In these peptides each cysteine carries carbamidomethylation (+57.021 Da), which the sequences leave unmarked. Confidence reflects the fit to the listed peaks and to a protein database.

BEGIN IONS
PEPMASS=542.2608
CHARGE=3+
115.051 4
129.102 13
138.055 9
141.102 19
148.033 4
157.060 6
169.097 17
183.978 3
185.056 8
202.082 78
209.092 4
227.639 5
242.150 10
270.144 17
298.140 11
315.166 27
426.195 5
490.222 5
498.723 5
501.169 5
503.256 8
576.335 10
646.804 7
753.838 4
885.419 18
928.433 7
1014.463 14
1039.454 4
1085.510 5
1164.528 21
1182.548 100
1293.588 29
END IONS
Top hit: SNLQPAEGSTHNQNK
Estimated confidence: high, 99%
Mods: none
Molecular formula: C65H105N23O26
Calculated monoisotopic mass: 1623.7601 Da
Matched intensity: 82%
Backbone bonds with an ion: 7 of 14
Neutral mass: 1623.761 Da
Residues the ladder does not order: S1-N2, G8-H11, N12-K15
Labelled peaks:
503.256 y4
885.419 y8
1014.463 y9
1085.510 y10
1182.548 y11
202.082 b2
315.166 b3
129.102 y1-18
498.723 y9-18(2+)
1164.528 y11-18
1293.588 y12-17
646.804 y12-18(2+)
185.056 b2-17
298.140 b3-17
426.195 b4-17
141.102 internal PA-28
169.097 internal PA
242.150 internal LQ

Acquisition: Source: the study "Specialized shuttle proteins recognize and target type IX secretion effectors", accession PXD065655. The biological material was derived from Flavobacterium johnsoniae. Sample details: strain: CJ1827 (streptomycin-resistant derivative of ATCC 17061); material: cell lysate; medium: Casitone Yeast Extract (CYE); extract: anti-GFP co-immunoprecipitation after DSSO cross-linking. Proteolysis was carried out with trypsin. Spectra were acquired on Q Exactive Plus. Fragment peaks have been charge-reduced to 1+ wherever their charge could be determined.